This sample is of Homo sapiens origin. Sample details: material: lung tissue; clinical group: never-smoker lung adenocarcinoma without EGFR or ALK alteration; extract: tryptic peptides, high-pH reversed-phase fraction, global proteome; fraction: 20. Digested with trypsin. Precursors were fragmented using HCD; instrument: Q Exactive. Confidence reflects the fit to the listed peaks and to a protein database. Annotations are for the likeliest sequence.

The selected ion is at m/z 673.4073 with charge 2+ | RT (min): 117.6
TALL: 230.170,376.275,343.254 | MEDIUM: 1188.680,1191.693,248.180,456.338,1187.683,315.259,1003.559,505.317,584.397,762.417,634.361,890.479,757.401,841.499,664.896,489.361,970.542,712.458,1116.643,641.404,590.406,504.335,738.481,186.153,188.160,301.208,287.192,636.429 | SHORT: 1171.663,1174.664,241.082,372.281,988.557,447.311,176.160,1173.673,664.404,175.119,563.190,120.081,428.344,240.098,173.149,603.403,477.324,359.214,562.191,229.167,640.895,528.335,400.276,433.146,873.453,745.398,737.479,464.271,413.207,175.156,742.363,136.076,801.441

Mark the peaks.
m/z 376.28: y1
m/z 505.32: y2
m/z 634.36: y3
m/z 762.42: y4
m/z 890.48: y5
m/z 1003.56: y6
m/z 343.25: b1
m/z 456.34: b2
m/z 584.40: b3
m/z 712.46: b4
m/z 841.50: b5
m/z 970.54: b6
m/z 745.40: y4-NH3
m/z 873.45: y5-NH3
m/z 315.26: a1
m/z 428.34: a2
m/z 664.40: prec-H2O++
m/z 664.90: prec-NH3++
m/z 230.17: tag ion

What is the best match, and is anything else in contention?
* (tmt)-LLQQEEK(tmt), confident